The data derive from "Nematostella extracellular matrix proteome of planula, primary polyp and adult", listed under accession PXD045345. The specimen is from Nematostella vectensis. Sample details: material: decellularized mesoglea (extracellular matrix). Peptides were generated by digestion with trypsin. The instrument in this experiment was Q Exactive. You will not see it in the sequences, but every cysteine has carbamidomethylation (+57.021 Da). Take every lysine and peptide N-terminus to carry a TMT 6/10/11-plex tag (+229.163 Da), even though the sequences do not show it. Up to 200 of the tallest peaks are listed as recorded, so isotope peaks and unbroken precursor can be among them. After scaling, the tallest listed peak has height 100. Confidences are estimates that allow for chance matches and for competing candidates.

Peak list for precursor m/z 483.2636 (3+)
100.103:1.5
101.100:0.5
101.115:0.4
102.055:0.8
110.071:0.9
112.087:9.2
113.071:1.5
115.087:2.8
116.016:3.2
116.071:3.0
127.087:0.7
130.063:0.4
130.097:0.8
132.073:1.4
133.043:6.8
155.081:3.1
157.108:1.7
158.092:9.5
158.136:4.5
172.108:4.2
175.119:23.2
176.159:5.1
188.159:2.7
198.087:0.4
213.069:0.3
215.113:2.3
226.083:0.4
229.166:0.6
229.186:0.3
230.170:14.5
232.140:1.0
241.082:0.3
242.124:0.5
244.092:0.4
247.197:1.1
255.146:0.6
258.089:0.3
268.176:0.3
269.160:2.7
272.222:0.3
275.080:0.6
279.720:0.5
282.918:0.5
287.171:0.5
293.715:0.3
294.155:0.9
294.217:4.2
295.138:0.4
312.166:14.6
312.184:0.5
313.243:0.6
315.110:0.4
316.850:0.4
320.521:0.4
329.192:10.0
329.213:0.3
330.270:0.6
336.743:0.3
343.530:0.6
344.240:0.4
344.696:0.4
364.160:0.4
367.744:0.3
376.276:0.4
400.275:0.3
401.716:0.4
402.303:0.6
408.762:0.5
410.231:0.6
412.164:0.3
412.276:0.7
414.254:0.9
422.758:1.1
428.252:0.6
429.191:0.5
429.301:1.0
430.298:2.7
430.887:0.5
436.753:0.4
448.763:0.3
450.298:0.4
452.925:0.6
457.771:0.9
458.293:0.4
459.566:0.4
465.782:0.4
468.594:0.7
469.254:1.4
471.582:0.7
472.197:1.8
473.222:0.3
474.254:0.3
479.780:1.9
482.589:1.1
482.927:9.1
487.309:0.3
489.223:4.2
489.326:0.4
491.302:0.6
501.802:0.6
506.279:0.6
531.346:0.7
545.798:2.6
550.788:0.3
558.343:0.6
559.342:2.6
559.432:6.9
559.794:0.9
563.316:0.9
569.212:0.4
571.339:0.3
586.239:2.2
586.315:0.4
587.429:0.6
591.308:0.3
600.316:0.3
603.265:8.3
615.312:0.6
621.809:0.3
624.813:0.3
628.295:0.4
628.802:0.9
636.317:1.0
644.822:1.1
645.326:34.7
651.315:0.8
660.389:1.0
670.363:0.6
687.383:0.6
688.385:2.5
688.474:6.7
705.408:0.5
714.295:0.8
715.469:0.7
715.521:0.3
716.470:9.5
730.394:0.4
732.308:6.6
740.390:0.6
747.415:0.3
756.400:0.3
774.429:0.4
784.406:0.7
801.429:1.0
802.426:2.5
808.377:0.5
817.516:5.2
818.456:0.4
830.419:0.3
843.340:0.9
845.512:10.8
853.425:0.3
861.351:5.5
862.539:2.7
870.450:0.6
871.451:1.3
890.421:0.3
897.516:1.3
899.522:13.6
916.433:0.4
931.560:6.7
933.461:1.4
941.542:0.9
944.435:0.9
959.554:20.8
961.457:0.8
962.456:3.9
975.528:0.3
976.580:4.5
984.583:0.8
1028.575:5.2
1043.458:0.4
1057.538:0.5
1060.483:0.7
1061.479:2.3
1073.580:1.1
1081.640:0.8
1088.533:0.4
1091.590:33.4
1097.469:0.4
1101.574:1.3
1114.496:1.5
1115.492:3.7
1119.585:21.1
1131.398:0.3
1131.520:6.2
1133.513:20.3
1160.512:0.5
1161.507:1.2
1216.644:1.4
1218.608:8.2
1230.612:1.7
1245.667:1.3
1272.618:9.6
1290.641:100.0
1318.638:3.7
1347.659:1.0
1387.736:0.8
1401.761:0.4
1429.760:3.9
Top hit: KEENCPGR
Estimated confidence: almost certain
Mods: only the fixed ones; Chemical formula: C54[13C]8H104N16[15N]2O19S; Mass error: +2.4 ppm; Explained intensity: 42%; Cleavages seen: 7 of 7; From protein: Kazal-like domain-containing protein (NEMVEDRAFT_v1g107573, A7S7E5); Measured neutral mass: 1446.769 Da; Order taken from the database: none
Peak assignments: 175.119 (y1 +R); 232.140 (y2 +G); 329.192 (y3 +P); 489.223 (y4 +C); 603.265 (y5 +N); 732.308 (y6 +E); 861.351 (y7 +E); 587.429 (b1 +K); 294.217 (b1++); 716.470 (b2 +E); 845.512 (b3 +E); 959.554 (b4 +N); 1119.585 (b5 +C); 1216.644 (b6 +P); 157.108 (y1-H2O); 158.092 (y1-NH3); 215.113 (y2-NH3); 312.166 (y3-NH3); 472.197 (y4-NH3); 586.239 (y5-NH3); 714.295 (y6-H2O); 843.340 (y7-H2O); 414.254 (b3-H2O++); 941.542 (b4-H2O); 1101.574 (b5-H2O); 559.432 (a1); 688.474 (a2); 817.516 (a3); 931.560 (a4); 1091.590 (a5); 315.110 (internal CPG); 102.055 (imm. E); 112.087 (imm. R-NH3); 133.043 (imm. C(cam)); 230.170 (intact tag)